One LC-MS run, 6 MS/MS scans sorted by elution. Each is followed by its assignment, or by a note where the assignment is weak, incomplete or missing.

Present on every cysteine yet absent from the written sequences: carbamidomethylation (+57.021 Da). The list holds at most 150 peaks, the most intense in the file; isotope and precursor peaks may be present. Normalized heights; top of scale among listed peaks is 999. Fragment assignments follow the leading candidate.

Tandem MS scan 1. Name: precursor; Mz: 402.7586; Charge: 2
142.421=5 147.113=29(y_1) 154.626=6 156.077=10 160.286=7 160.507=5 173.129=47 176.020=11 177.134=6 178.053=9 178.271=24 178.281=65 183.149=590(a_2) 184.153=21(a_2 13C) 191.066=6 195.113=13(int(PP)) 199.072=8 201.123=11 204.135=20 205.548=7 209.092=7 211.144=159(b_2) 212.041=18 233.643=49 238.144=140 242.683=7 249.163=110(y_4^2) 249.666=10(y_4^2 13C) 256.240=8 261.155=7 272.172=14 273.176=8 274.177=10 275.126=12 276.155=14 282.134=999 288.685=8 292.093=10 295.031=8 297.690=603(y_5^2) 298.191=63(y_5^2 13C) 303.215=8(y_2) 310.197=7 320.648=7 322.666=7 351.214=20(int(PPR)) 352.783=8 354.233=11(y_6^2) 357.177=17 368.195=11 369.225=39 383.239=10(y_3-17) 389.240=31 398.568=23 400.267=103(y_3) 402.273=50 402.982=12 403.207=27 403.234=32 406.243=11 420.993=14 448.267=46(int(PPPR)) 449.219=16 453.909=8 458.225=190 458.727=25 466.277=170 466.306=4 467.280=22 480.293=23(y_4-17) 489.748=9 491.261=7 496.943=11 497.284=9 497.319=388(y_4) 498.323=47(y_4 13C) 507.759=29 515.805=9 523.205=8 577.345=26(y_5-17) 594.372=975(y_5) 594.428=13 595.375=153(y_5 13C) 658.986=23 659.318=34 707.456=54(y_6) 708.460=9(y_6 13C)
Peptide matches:
#1 PLPPPRK - 0.98
Mass error: +1.1 ppm
Backbone bonds with an ion: 6 of 6
Cleavage: one end was not made by the enzyme

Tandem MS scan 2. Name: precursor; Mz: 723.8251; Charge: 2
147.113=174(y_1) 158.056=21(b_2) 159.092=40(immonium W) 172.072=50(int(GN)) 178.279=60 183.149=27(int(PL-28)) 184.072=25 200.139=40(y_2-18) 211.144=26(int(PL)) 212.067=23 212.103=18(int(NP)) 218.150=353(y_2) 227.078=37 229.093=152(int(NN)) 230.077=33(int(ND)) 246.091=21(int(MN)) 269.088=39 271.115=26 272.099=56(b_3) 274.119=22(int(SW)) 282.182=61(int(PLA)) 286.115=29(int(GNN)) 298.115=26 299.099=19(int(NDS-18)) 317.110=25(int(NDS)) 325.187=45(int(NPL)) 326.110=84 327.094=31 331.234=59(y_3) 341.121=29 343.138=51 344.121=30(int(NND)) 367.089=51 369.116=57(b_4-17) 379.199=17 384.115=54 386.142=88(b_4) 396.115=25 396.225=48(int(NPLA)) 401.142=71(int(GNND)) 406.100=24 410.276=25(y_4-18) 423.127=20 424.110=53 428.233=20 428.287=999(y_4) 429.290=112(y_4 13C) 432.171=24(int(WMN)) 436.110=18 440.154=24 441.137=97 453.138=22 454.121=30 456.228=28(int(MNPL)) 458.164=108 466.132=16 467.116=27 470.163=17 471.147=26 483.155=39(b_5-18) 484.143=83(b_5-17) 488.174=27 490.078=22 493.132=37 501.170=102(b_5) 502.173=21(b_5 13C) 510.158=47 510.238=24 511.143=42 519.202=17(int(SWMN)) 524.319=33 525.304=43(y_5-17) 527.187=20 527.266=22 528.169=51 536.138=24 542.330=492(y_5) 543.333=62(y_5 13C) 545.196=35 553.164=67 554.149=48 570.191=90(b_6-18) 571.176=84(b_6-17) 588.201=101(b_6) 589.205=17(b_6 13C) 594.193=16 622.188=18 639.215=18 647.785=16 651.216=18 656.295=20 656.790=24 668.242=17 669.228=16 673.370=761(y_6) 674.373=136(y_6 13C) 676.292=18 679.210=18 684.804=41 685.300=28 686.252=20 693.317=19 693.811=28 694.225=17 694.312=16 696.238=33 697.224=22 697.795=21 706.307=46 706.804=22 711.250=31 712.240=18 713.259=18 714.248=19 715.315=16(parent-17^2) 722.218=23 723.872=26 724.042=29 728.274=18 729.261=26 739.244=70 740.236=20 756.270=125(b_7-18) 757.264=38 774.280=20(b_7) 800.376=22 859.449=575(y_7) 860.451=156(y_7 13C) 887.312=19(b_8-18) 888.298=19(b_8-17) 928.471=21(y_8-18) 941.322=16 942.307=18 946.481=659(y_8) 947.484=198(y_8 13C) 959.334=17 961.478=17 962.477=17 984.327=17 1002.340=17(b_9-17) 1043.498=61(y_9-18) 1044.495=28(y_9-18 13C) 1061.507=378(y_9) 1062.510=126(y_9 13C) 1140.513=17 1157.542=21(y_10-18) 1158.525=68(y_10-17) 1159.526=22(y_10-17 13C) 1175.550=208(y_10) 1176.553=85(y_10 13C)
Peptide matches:
#1 (carb)-GGNNDSWMNPLAK - 0.85
#2 other - 0.15
Mass error: -0.1 ppm
Backbone bonds with an ion: 11 of 12

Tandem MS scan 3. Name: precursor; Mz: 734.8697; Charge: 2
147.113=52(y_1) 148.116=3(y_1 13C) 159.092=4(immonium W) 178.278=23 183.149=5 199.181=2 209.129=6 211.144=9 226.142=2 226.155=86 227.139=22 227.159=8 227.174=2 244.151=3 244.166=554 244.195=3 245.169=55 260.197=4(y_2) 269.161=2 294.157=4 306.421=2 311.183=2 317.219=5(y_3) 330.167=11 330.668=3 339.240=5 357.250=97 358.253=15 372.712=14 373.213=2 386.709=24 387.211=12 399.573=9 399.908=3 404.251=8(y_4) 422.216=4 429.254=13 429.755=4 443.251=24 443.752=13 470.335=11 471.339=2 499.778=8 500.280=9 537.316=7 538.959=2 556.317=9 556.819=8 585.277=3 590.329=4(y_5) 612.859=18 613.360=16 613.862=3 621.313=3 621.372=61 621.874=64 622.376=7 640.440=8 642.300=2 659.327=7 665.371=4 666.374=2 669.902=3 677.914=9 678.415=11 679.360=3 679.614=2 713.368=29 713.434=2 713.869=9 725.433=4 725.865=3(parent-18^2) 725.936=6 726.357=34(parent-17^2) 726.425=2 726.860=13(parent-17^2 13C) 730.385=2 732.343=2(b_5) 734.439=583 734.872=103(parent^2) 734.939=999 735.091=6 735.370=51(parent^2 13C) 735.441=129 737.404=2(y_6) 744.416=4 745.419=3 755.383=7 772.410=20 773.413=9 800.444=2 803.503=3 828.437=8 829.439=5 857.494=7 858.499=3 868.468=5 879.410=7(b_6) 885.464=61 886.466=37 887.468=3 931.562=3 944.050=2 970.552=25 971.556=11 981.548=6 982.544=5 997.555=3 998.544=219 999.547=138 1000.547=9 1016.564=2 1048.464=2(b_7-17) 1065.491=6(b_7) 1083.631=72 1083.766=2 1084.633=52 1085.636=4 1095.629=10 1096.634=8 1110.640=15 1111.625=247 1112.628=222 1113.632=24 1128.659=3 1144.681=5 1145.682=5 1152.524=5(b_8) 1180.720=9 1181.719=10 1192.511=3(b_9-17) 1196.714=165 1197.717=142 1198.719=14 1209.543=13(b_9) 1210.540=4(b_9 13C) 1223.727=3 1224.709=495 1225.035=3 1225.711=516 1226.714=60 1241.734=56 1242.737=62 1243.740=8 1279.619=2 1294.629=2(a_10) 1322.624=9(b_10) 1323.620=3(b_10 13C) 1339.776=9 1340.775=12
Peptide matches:
#1 (carb)-FQERQFWSGLK - 0.35
#2 other - 0.65

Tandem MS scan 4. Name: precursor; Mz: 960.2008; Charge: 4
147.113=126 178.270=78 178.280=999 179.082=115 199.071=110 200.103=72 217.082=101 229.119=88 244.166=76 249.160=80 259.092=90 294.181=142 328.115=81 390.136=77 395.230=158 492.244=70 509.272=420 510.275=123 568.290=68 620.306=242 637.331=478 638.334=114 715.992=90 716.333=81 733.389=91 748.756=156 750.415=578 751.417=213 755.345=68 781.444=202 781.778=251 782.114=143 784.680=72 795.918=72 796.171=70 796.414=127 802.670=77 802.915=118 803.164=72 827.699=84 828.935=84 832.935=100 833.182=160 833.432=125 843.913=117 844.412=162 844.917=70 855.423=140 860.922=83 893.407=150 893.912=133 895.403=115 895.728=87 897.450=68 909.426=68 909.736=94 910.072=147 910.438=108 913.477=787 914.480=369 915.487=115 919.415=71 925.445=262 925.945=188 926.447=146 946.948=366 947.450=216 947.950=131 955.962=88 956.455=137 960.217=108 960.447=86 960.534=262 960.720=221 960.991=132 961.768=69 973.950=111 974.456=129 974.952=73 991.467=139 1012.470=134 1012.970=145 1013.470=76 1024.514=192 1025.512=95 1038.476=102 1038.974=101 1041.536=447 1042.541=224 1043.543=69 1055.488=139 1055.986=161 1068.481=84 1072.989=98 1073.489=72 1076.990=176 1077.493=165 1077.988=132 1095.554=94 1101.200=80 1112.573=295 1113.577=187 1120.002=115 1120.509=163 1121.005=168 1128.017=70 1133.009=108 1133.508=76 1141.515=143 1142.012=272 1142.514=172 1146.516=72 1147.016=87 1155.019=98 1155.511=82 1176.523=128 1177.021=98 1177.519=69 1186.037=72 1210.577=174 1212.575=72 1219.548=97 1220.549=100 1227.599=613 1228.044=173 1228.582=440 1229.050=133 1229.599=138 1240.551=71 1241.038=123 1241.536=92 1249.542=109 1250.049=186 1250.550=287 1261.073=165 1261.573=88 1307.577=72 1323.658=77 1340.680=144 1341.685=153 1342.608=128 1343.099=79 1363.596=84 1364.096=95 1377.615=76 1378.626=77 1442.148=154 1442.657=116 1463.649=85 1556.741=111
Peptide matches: unidentified

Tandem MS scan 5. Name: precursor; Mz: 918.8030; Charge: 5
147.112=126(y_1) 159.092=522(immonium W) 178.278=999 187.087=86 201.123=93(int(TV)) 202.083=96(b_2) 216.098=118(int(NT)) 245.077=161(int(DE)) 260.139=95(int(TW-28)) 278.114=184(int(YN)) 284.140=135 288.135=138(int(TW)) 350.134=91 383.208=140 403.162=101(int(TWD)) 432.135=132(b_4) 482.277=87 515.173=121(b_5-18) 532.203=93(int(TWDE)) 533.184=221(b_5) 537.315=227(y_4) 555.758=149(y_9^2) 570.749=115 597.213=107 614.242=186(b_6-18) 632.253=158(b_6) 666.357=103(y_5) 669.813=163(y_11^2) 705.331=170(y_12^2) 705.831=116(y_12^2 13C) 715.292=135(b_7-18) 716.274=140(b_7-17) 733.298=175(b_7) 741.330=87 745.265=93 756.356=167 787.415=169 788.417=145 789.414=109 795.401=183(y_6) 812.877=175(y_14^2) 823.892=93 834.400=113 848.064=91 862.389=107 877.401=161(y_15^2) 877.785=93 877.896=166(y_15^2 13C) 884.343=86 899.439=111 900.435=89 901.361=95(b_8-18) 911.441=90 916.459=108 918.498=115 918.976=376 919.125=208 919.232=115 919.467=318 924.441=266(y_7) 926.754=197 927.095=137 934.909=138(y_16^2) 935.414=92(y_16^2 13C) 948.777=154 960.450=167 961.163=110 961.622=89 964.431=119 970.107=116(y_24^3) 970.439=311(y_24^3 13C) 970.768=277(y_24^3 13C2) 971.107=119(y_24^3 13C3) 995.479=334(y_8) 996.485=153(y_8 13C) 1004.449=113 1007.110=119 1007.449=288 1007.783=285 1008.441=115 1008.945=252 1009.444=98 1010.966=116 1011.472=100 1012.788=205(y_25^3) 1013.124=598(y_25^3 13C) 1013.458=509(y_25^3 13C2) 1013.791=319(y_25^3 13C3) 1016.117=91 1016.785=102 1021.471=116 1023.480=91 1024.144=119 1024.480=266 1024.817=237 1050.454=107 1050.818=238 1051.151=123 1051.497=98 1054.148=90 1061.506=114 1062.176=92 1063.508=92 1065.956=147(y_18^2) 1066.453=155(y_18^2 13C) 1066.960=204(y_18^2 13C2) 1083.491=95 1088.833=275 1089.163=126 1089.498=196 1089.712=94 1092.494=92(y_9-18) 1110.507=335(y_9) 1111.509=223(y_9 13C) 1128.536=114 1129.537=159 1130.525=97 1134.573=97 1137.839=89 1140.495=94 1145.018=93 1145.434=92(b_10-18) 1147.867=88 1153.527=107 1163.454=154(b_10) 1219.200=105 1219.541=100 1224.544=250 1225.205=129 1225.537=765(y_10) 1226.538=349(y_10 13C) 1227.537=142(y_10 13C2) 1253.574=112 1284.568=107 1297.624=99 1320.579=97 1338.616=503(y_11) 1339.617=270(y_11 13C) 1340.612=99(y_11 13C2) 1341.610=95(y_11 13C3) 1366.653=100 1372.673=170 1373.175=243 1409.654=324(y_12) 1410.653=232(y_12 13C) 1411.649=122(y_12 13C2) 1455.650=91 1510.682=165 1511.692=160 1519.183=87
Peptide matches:
#1 NSDDTVTWDEYNIQMYDRVIDFDENTALDDAEEESFRK via the M+1 peak - 0.95
Backbone bonds with an ion: 22 of 37
Organism: Homo sapiens

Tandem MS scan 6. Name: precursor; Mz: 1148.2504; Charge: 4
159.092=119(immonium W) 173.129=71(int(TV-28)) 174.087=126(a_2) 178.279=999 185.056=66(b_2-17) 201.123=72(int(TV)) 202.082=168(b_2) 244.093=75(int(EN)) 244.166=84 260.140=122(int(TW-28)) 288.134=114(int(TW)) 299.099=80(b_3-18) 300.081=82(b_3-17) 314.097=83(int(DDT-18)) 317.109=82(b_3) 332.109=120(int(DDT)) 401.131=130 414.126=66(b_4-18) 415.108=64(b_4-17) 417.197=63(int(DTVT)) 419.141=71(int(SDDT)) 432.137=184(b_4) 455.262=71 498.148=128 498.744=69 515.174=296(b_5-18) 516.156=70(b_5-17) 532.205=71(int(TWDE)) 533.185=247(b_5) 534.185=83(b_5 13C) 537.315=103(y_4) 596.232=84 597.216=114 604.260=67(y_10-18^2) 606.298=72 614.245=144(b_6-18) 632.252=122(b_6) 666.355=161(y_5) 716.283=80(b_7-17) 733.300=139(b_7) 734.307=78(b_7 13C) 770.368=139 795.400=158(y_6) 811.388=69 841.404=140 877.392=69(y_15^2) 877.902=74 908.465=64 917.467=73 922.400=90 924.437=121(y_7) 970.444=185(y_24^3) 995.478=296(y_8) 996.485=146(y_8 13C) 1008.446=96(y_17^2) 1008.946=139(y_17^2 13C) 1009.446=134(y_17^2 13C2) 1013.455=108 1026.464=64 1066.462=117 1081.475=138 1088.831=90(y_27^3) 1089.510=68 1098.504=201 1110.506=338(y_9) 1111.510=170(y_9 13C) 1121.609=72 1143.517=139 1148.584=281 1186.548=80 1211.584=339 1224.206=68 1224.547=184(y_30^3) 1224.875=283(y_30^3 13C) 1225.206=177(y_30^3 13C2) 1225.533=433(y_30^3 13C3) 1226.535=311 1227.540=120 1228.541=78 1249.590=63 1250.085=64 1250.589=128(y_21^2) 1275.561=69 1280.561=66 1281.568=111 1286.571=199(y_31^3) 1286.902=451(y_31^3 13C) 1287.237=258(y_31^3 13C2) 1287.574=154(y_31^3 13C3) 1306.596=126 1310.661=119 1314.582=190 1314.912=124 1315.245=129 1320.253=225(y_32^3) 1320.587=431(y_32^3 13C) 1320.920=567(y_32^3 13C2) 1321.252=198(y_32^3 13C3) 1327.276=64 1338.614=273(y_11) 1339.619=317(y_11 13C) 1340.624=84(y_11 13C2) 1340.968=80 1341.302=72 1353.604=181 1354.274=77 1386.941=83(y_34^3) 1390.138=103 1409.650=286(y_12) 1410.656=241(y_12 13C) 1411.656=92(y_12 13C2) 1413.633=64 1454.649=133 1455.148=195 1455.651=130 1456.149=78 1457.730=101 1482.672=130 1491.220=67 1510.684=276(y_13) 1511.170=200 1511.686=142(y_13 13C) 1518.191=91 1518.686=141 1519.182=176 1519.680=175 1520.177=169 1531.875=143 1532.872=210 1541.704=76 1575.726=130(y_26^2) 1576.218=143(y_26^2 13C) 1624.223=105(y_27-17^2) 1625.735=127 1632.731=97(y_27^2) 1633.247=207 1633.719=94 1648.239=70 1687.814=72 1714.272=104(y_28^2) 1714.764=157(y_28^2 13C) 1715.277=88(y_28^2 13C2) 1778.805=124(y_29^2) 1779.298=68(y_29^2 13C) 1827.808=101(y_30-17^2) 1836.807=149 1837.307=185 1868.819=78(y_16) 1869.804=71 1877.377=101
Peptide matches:
#1 NSDDTVTWDEYNIQMYDR(cit)VIDFDENTALDDAEEESFRK - 0.60
#2 NSDDTVTWDEYN(deam)IQMYDRVIDFDENTALDDAEEESFRK - 0.20
#3 NSDDTVTWDEYNIQ(deam)MYDRVIDFDENTALDDAEEESFRK - 0.15
Organism: Homo sapiens

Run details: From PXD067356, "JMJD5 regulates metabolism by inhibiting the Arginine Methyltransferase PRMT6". Organisms in this study: Homo sapiens and Mus musculus. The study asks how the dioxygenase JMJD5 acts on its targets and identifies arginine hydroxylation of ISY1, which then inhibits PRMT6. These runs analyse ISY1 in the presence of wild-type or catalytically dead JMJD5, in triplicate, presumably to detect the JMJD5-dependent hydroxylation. Conditions of this sample: genotype: JMJD5 wild type. The proteins had been digested by trypsin. These are HCD spectra acquired on Orbitrap Fusion Lumos.